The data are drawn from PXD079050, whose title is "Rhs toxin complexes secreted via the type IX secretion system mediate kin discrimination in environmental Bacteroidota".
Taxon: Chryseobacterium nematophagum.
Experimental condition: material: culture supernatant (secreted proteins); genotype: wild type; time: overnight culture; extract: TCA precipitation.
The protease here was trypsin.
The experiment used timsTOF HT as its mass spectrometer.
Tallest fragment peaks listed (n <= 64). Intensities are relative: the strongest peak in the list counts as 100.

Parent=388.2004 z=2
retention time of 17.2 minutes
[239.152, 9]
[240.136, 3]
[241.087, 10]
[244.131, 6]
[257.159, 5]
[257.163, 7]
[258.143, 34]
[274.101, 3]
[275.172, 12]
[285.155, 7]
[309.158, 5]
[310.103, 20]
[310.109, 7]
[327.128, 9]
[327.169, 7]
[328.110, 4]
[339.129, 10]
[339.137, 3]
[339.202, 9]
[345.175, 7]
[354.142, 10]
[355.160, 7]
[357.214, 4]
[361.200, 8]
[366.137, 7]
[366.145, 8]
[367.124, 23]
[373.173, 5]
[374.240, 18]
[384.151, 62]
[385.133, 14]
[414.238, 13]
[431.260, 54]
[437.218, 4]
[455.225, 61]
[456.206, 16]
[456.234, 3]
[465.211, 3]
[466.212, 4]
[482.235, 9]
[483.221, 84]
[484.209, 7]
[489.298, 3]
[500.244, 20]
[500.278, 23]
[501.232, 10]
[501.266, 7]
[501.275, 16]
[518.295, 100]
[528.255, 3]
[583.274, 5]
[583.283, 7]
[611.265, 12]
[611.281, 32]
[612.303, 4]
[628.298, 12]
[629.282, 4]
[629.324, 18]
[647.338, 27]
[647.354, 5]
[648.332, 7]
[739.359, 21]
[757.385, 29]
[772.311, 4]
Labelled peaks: SGV internal 244.131, y2-H2O 257.163, y2-NH3 258.143, y2 275.172, GVQ internal 285.155, b3-H2O 327.128, y3-NH3 357.214, ESGV internal 373.173, y3 374.240, b4-H2O 384.151, b4-NH3 385.133, y4-NH3 414.238, y4 431.260, b5-H2O 483.221, b5-NH3 484.209, b5 501.232, y5-NH3 501.266, y5 518.295, b6-H2O 611.281, y6-H2O 629.324, y6 647.338
Candidate: QESGVQK, 99%
Modified residues: none; Theoretical neutral mass: 774.3872 Da; Share of listed intensity explained: 55%; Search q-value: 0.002; Neutral mass: 774.386 Da; Termini: one end was not made by the enzyme; Residues whose order the peaks leave open: Q6-K7